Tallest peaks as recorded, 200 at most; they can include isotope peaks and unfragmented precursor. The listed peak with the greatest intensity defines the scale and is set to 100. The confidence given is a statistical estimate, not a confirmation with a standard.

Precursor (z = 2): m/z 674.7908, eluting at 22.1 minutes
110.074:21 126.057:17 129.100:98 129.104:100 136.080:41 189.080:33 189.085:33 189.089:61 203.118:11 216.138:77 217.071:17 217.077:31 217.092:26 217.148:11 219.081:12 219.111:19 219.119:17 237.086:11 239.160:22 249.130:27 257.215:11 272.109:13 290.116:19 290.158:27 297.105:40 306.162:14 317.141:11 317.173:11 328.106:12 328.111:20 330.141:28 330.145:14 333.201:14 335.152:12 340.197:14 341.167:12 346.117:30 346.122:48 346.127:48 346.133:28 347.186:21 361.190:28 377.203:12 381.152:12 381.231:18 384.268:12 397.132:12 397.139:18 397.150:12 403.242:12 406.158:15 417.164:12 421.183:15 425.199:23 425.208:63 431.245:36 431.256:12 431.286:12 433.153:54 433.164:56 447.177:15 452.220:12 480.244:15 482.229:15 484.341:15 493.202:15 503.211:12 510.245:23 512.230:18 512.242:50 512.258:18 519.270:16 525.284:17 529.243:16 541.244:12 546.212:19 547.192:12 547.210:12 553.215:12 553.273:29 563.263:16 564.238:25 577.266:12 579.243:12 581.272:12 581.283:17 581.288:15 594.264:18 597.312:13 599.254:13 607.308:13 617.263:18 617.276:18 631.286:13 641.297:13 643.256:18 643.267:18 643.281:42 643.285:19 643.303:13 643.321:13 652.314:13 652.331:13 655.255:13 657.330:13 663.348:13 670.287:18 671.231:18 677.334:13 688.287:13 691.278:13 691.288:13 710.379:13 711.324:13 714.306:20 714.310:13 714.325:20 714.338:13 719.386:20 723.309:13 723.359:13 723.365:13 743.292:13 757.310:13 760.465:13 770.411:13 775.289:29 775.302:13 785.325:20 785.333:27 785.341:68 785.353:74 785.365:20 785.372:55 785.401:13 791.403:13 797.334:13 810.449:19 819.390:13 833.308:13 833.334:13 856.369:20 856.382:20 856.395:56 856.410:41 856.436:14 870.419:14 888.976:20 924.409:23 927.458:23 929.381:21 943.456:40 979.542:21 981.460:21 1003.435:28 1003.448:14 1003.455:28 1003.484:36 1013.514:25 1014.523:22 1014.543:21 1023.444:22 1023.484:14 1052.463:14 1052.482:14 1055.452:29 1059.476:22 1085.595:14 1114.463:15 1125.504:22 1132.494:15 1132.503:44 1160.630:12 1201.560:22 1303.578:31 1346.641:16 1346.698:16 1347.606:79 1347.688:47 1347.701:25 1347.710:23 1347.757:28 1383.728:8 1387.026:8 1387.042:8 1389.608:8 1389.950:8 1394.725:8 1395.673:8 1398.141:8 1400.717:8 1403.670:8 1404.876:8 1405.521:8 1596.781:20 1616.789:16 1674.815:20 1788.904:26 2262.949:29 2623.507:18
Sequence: EESFAAAGFGSFE - probable, 90%
Modifications: none
Formula: C61H81N13O22
Error: +3.8 ppm
Share of listed intensity explained: 7%
Backbone bonds with an ion: 5 of 12
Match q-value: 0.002
Source protein: Ephrin type-B receptor 4 (EPHB4, P54760)
Location: 925-937
Precursor neutral mass: 1347.567 Da
Order taken from the database: E1-S3, G8-E13
Peak annotations:
* 643.267 = y6
* 714.306 = y7
* 785.341 = y8
* 856.382 = y9
* 1003.455 = y10
* 346.122 = b3
* 564.238 = b5
* 328.111 = b3-18
* 546.212 = b5-18
* 617.263 = b6-18
* 688.287 = b7-18
* 547.210 = b5-18 13C

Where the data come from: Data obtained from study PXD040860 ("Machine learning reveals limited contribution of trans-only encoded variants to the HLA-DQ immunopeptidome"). Sample from Homo sapiens. Sample details: run type: fraction series; strain: IHW09043; material: HLA-homozygous B lymphoblastoid cells; medium: RPMI with 15% fetal bovine serum and sodium pyruvate; extract: HLA-DQ-bound peptides (SPVL3 antibody affinity eluate); fraction: RP-HPLC fraction 22. There was no protease digestion in this experiment. Instrument = TripleTOF 5600.